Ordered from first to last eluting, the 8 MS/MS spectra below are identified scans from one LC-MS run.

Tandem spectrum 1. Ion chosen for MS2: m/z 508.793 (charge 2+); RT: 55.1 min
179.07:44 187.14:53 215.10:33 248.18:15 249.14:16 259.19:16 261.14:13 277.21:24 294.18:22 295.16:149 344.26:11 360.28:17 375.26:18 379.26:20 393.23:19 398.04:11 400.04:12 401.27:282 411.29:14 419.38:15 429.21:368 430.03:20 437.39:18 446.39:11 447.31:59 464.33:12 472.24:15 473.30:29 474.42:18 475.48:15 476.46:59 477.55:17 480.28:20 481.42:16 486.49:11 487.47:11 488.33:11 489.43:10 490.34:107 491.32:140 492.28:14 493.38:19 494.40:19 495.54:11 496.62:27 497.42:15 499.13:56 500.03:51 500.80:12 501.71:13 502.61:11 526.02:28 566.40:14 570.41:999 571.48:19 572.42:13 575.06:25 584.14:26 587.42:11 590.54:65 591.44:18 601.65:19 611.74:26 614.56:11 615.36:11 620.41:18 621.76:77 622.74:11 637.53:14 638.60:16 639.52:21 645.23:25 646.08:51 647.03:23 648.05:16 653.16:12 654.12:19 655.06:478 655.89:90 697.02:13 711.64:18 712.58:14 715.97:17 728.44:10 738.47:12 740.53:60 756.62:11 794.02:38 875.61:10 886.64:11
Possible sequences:
- EFGIPIVNK, secure
Theoretical neutral mass: 1015.5702 Da; Explained intensity: 36%; Bond coverage: 3 of 8; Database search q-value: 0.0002; Protein: UPF0210 protein CD630_26260 (CD630_26260, Q182V9); Protein positions: 65-73; Organism: Clostridioides difficile
Marked peaks: b2+ = 277.21; b4-H2O+ = 429.21; b4-H2O+ isotope = 430.03; b4+ = 447.31; y4+ = 473.30; y5+ = 570.41; y5+ isotope = 571.48; b6-H2O+ = 639.52; y7+ = 740.53

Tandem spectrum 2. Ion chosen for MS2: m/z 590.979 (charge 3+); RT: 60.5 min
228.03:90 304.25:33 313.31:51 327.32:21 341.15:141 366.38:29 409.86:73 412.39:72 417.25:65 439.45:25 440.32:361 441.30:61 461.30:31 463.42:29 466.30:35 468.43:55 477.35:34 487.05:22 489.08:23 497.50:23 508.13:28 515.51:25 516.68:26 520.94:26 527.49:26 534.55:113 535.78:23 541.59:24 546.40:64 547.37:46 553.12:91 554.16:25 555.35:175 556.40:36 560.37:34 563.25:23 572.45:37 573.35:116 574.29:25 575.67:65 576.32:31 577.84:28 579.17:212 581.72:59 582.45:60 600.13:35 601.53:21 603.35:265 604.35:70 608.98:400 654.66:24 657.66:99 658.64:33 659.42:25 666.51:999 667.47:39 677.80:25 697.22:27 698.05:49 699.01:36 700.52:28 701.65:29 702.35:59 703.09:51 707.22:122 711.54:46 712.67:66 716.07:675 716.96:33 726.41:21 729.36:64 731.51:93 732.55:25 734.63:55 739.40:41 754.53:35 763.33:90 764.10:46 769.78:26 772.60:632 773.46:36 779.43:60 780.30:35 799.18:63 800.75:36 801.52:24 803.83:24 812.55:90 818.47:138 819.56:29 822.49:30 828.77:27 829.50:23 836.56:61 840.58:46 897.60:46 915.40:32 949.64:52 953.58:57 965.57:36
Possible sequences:
- GGIIVDPSTLSQGELER, secure
Theoretical neutral mass: 1769.9159 Da; Explained intensity: 56%; Bond coverage: 12 of 16; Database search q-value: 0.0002
Marked peaks: b3+ = 228.03; y2+ = 304.25; b4+ = 341.15; y3+ = 417.25; b5+ = 440.32; b5+ isotope = 441.30; y4+ = 546.40; b6+ = 555.35; b6+ isotope = 556.40; y5+ = 603.35; y11++ = 608.98; y12++ = 666.51; y13++ = 716.07; y6+ = 731.51; y6+ isotope = 732.55; b8+ = 739.40; y14-H2O++ = 763.33; y14++ = 772.60; y7+ = 818.47; y7+ isotope = 819.56; b9+ = 840.58; b10+ = 953.58

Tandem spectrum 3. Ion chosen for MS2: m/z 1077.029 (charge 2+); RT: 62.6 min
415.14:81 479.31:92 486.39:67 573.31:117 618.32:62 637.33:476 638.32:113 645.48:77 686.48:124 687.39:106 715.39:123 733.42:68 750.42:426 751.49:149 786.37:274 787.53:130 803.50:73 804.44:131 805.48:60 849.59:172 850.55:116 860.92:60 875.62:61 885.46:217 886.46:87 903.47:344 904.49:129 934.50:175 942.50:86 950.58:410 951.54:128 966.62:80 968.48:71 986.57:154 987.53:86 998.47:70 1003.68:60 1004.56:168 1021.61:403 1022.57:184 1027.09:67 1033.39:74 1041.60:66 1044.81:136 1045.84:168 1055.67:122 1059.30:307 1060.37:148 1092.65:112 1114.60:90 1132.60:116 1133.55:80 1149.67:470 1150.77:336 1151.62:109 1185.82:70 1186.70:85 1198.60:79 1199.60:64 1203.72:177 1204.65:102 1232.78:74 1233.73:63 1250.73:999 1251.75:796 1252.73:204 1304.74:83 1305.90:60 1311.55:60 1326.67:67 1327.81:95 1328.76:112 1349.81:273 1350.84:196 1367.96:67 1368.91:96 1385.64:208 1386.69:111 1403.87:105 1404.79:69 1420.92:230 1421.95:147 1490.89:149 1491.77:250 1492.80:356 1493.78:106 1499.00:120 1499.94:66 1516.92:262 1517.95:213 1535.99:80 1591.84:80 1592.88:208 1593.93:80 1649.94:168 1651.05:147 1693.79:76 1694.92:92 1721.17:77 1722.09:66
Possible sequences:
- EGVFAGGDAVTGAATVISAM[+15.9949]GAGK, secure
Theoretical neutral mass: 2152.0470 Da; Explained intensity: 68%; Bond coverage: 16 of 23; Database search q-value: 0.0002; Protein: Glutamate synthase (aspB1, Q18C58); Protein positions: 425-448; Organism: Clostridioides difficile
Marked peaks: y5+ = 479.31; b5-H2O+ = 486.39; b7+ = 618.32; y7+ = 637.33; y7+ isotope = 638.32; b8-H2O+ = 715.39; y8+ = 750.42; y8+ isotope = 751.49; b9-H2O+ = 786.37; b9-H2O+ isotope = 787.53; b9+ = 804.44; b9+ isotope = 805.48; y9+ = 849.59; y9+ isotope = 850.55; y20++ = 860.92; a10+ = 875.62; b10-H2O+ = 885.46; b10-H2O+ isotope = 886.46; b10+ = 903.47; b10+ isotope = 904.49; y21++ = 934.50; y10+ = 950.58; y10+ isotope = 951.54; b11-H2O+ = 986.57; b11-H2O+ isotope = 987.53; b11+ = 1004.56; y11+ = 1021.61; y11+ isotope = 1022.57; y12+ = 1092.65; b13-H2O+ = 1114.60; b13+ = 1132.60; b13+ isotope = 1133.55; y13+ = 1149.67; y13+ isotope = 1150.77; b14+ = 1203.72; b14+ isotope = 1204.65; y14-H2O+ = 1232.78; y14+ = 1250.73; y14+ isotope = 1251.75; b15+ = 1304.74; b15+ isotope = 1305.90; y15+ = 1349.81; y15+ isotope = 1350.84; b16+ or y16-NH3+ = 1403.87; y16+ = 1420.92; y16+ isotope = 1421.95; b17+ = 1516.92; b17+ isotope = 1517.95; y17+ = 1535.99; y18+ = 1592.88; y18+ isotope = 1593.93; y19+ = 1649.94; y19+ isotope = 1651.05

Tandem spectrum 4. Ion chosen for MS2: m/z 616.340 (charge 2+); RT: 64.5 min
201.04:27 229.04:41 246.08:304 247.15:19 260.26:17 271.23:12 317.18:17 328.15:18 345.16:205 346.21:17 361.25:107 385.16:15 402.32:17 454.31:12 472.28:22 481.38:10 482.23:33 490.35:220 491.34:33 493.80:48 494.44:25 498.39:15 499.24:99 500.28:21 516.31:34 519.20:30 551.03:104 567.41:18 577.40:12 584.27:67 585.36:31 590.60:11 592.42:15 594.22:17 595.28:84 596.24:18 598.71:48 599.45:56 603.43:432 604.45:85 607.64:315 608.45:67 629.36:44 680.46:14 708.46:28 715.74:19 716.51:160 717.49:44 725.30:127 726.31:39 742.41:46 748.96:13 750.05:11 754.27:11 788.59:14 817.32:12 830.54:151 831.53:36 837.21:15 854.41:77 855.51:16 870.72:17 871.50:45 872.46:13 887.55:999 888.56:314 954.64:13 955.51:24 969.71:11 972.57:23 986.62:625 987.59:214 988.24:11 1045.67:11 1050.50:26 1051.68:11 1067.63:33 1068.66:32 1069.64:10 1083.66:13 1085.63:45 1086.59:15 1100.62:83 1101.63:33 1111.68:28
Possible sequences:
- MNVGNILETIK, secure
Theoretical neutral mass: 1230.6642 Da; Explained intensity: 83%; Bond coverage: 10 of 10; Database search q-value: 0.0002; Protein: UPF0210 protein CD630_26260 (CD630_26260, Q182V9); Protein positions: 1-11; Organism: Clostridioides difficile
Marked peaks: b2-NH3+ = 229.04; b2+ = 246.08; b3+ = 345.16; y3+ = 361.25; y4-H2O+ = 472.28; y4+ = 490.35; y4+ isotope = 491.34; y9++ = 493.80; b5-NH3+ = 499.24; b5-NH3+ isotope = 500.28; b5+ = 516.31; y10++ = 551.03; y5+ = 603.43; y5+ isotope = 604.45; prec-H2O++ = 607.64; b6+ = 629.36; y6+ = 716.51; y6+ isotope = 717.49; b7-NH3+ = 725.30; b7-NH3+ isotope = 726.31; b7+ = 742.41; y7+ = 830.54; y7+ isotope = 831.53; b8-NH3+ = 854.41; b8-NH3+ isotope = 855.51; b8+ = 871.50; b8+ isotope = 872.46; y8+ = 887.55; y8+ isotope = 888.56; b9-NH3+ = 955.51; b9+ = 972.57; y9+ = 986.62; y9+ isotope = 987.59; b10-H2O+ = 1067.63; b10+ = 1085.63; b10+ isotope = 1086.59; y10+ = 1100.62; y10+ isotope = 1101.63

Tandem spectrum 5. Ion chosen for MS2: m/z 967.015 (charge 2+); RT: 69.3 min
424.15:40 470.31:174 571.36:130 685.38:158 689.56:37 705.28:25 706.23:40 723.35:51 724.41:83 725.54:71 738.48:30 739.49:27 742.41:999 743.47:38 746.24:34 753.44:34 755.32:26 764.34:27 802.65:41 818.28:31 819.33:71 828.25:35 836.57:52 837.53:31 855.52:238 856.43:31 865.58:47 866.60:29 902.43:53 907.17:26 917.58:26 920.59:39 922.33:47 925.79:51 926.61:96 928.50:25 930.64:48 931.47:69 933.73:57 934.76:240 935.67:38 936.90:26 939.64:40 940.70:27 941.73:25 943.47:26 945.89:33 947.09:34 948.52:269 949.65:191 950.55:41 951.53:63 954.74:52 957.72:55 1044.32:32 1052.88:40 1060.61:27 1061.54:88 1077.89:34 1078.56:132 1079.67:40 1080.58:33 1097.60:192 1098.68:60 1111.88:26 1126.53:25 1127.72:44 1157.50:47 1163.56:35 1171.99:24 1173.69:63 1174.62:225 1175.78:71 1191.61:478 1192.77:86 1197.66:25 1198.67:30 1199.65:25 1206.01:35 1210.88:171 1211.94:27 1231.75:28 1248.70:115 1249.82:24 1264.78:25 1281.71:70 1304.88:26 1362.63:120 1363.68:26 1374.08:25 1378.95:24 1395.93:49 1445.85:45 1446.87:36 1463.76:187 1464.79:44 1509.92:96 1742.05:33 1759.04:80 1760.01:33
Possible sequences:
- M[+15.9949]LYNNALELIGNTPVVR, secure
Theoretical neutral mass: 1932.0139 Da; Explained intensity: 67%; Bond coverage: 10 of 16; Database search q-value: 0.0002; Protein: Cysteine synthase (cysK, Q186F0); Protein positions: 1-17; Organism: Clostridioides difficile
Marked peaks: b3+ = 424.15; y4+ = 470.31; y5+ = 571.36; y6+ = 685.38; b6-H2O+ = 705.28; b6-NH3+ = 706.23; b6+ = 723.35; y7-H2O+ = 724.41; y7+ = 742.41; y7+ isotope = 743.47; b7-NH3+ = 819.33; y8+ = 855.52; y8+ isotope = 856.43; b8-NH3+ = 948.52; b8-NH3+ isotope = 949.65; y9-NH3+ = 951.53; b9-H2O+ = 1060.61; b9-NH3+ = 1061.54; b9+ = 1078.56; y10+ = 1097.60; y10+ isotope = 1098.68; b10-H2O+ = 1173.69; b10-NH3+ = 1174.62; b10-NH3+ isotope = 1175.78; b10+ = 1191.61; b10+ isotope = 1192.77; y11+ = 1210.88; y11+ isotope = 1211.94; b11+ = 1248.70; b11+ isotope = 1249.82; y12-NH3+ = 1264.78; y12+ = 1281.71; b12+ = 1362.63; b12+ isotope = 1363.68; b13+ = 1463.76; b13+ isotope = 1464.79; y14+ = 1509.92; b16+ = 1759.04; b16+ isotope = 1760.01

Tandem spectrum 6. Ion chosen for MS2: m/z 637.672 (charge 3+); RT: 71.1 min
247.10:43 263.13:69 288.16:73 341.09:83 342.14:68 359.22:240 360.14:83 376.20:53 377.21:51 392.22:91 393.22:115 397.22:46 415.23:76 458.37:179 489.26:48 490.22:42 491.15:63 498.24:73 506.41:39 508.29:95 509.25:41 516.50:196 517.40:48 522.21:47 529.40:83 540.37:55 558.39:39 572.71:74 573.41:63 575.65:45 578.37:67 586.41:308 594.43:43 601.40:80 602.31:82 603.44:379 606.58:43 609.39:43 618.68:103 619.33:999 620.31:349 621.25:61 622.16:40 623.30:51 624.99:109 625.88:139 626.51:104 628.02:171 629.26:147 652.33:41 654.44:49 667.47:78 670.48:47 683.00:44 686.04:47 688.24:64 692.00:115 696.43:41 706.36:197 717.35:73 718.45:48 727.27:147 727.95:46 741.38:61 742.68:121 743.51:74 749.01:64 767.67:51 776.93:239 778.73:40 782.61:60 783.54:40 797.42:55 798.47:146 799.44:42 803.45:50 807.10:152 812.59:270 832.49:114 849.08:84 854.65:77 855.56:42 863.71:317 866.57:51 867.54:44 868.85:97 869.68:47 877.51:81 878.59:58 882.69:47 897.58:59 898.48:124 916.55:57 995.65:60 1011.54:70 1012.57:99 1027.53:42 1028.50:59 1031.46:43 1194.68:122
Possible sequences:
- LTTVYQPLYDMGAVAIR, secure
Theoretical neutral mass: 1909.9972 Da; Explained intensity: 32%; Bond coverage: 15 of 16; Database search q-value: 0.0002; Protein: Transcriptional regulator, LacI family (ccpA, Q18AR8); Protein positions: 289-305; Organism: Clostridioides difficile
Marked peaks: y3+ or y7++ = 359.22; b4+ = 415.23; y4+ = 458.37; y5+ = 529.40; b9++ = 540.37; b5+ = 578.37; y6+ = 586.41; y11++ = 603.44; y12++ = 667.47; b12++ = 692.00; b6+ = 706.36; b13++ = 727.27; y13++ = 749.01; b14++ = 776.93; y14++ = 798.47; b7+ = 803.45; b15++ = 812.59; y8+ = 832.49; y15++ = 849.08; b16++ = 868.85; b8+ = 916.55; y9+ = 995.65; b10+ = 1194.68

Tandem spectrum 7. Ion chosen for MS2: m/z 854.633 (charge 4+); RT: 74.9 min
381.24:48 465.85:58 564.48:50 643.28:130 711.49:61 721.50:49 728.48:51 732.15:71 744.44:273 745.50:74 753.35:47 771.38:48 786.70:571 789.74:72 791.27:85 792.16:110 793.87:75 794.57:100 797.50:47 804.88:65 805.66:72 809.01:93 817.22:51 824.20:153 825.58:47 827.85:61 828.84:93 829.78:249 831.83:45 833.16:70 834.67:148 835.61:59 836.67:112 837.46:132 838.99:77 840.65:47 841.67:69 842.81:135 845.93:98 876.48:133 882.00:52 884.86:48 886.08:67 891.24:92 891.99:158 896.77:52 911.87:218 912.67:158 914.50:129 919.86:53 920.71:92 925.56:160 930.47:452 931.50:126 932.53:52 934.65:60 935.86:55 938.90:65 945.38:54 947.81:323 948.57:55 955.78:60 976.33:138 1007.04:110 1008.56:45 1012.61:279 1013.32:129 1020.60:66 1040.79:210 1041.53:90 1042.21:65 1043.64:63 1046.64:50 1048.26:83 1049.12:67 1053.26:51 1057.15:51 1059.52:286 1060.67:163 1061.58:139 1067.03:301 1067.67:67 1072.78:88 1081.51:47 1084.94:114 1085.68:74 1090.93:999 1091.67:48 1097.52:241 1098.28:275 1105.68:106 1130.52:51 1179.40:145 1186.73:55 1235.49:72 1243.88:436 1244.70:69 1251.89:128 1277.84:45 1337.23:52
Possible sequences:
- LLHDGMPSTEENLKDAAAGENYEWTDM[+15.9949]YAK, secure
Theoretical neutral mass: 3414.5020 Da; Explained intensity: 45%; Bond coverage: 14 of 29; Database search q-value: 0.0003; Protein: Rubrerythrin (rbr, Q18A24); Protein positions: 62-91; Organism: Clostridioides difficile
Marked peaks: y3+ = 381.24; y5+ = 643.28; y6+ = 744.44; y6+ isotope = 745.50; b22+++ = 786.70; b23+++ = 829.78; b16++ = 876.48; y7+ = 930.47; y7+ isotope = 931.50; b18++ = 947.81; b19++ = 976.33; b20++ = 1040.79; y8-H2O+ = 1041.53; y18++ = 1046.64; y8+ = 1059.52; y8+ isotope = 1060.67; b28+++ = 1067.03; b10+ = 1081.51; b29+++ = 1090.93; b21++ = 1097.52; b22++ = 1179.40; b23++ = 1243.88

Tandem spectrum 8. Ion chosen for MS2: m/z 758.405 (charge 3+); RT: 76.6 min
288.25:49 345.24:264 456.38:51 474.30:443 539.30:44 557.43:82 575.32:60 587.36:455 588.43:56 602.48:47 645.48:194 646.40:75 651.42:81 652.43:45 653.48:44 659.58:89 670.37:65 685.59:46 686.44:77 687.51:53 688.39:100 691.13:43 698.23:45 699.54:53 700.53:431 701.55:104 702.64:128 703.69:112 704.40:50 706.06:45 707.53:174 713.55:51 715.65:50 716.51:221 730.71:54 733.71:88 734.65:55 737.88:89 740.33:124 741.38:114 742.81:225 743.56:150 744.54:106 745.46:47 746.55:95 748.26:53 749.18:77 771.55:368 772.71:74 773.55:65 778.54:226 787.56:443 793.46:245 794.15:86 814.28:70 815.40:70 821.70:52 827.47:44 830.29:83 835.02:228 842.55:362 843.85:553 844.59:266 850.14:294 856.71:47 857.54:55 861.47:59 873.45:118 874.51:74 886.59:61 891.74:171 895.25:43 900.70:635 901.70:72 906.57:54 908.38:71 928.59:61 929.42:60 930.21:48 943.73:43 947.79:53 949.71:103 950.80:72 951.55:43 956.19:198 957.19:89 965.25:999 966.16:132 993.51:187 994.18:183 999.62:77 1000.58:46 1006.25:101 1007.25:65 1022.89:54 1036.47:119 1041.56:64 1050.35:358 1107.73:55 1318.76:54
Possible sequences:
- SDGTTILGSDDKAGIAAILEGLR, secure
Theoretical neutral mass: 2272.1911 Da; Explained intensity: 60%; Bond coverage: 13 of 22; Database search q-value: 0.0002; Protein: Peptidase T, M20B family (CD630_35210, Q181C0); Protein positions: 99-121; Organism: Clostridioides difficile
Marked peaks: y2+ = 288.25; y3+ = 345.24; y4-H2O+ = 456.38; y4+ = 474.30; b6+ = 575.32; y5+ = 587.36; y5+ isotope = 588.43; b7-H2O+ = 670.37; b7+ = 688.39; y6+ = 700.53; y6+ isotope = 701.55; b15-H2O++ = 707.53; b15++ = 716.51; y7+ = 771.55; y7+ isotope = 772.71; b17-H2O++ = 778.54; b17++ = 787.56; y16++ = 793.46; b18-H2O++ = 835.02; y8+ = 842.55; b18++ = 843.85; y17++ = 850.14; b19-H2O++ = 891.74; b19++ = 900.70; y18++ = 906.57; b20-H2O++ = 956.19; b20++ = 965.25; b21++ = 993.51; y21++ = 1036.47; b22++ = 1050.35; b14+ = 1318.76

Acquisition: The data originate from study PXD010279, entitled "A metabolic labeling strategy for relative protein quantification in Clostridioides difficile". This sample is of Clostridioides difficile 630 origin. The study establishes 15N metabolic labeling for relative protein quantification in Clostridioides difficile 630Δerm. Cytosolic proteomes of cells grown in complex medium (BHI) and two minimal media (CDMM, CDCM), harvested in late exponential and early stationary phase in biological triplicates, were spiked with a 15N-labelled heavy standard and compared with label-free quantification (NSAF, LFQ). Sample conditions: strain: 630Δerm; material: cells; extract: cytosolic protein fraction; medium: brain heart infusion (BHI) complex medium; time: late exponential phase; internal standard: 15N-labelled cells grown on 15N-CDCM. Enzyme used for proteolysis: trypsin. Acquired on LTQ Orbitrap Velos with CID. Fragment masses are of low resolution, good to about 0.5 m/z.